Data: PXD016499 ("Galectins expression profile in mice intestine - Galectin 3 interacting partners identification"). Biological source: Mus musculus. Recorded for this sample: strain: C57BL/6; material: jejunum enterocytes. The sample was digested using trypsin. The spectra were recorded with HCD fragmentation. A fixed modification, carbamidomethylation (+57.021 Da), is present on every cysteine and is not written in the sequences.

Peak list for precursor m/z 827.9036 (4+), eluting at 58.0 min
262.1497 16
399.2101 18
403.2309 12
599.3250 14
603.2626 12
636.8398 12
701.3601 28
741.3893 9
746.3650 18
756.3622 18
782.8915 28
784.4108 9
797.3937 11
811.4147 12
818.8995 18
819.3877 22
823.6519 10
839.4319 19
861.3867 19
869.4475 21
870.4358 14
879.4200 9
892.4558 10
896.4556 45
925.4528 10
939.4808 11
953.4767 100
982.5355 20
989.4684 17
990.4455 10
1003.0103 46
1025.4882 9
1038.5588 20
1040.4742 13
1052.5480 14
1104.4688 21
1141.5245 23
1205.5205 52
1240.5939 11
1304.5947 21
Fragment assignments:
y2+	262.1497
y3+	399.2101
y5+	599.3250
y10++	603.2626
b12++	636.8398
b13++	701.3601
b7+	741.3893
y6+	746.3650
b14++	782.8915
y7-CH4SO+	797.3937
prec-NH3++++	823.6519
b15++	839.4319
y7+	861.3867
b16++	896.4556
y8-CH4SO+	925.4528
b17++	953.4767
b18++	1003.0103
b10+	1038.5588
y9-CH4SO+	1040.4742
b19++	1052.5480
y9+	1104.4688
y10-CH4SO+	1141.5245
y10+	1205.5205
y11-CH4SO+	1240.5939
y11+	1304.5947
Peptide candidates: {"GEGELVRPLSPHEYINNVVTDQDM[Oxidation]SLHSR": "99%"}
Formula: C140H222N42O49S; Calculated monoisotopic mass: 3307.5892 Da; Share of listed intensity explained: 74%; Backbone bonds with an ion: 16 of 28; Source protein: Myosin XVB (Myo15b, I7HPW8); Observed mass: 3307.585 Da; Order not fixed by the main ion series: G1-R7, P8-S10, P11-H12, D21-Q22, S25-L26, S28-R29